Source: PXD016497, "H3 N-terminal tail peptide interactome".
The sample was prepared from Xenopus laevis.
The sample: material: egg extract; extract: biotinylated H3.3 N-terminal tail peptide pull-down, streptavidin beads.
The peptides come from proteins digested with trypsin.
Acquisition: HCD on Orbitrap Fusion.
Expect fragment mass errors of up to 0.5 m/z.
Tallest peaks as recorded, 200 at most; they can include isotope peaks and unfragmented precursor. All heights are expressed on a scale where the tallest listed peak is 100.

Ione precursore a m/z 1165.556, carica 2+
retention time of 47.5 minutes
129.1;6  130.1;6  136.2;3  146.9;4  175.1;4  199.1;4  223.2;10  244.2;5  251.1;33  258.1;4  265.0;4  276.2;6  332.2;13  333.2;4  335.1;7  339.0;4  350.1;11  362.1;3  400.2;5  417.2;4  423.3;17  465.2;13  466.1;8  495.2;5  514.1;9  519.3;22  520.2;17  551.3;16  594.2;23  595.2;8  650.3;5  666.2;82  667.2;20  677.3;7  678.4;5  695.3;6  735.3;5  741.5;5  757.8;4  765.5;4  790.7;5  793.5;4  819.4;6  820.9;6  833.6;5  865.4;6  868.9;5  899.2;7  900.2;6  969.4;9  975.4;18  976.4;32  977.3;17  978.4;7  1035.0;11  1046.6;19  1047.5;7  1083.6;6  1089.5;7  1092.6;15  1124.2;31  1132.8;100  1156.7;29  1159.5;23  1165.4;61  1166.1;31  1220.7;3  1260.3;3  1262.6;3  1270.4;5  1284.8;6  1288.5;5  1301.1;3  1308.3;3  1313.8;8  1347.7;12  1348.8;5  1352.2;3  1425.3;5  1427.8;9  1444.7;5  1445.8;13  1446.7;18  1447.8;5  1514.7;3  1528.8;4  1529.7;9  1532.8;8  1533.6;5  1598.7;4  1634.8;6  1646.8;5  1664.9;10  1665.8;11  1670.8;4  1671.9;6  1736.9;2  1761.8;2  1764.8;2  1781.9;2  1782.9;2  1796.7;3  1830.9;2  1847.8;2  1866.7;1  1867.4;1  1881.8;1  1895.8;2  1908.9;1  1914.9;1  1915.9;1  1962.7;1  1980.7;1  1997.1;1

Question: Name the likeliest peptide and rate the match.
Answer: HLVDEPQNLIKQNC(+31.99)DQFEK - good

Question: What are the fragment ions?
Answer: 146.9 y1, 276.2 y2, 423.3 y3, 551.3 y4, 666.2 y5, 1736.9 y14, 868.9 y14^2, 251.1 b2, 350.1 b3, 465.2 b4, 594.2 b5, 819.4 b7, 1046.6 b9, 1159.5 b10, 1529.7 b13, 1664.9 b14, 1092.6 b18^2, 129.1 y1-18, 130.1 y1-17, 258.1 y2-18, 1847.8 y15-18, 332.2 b3-18, 1646.8 b14-18, 1761.8 b15-18, 223.2 a2, 1156.7 precursor-18^2, 595.2 b5 iso1, 667.2 y5 iso1, 1047.5 b9 iso1, 1665.8 b14 iso1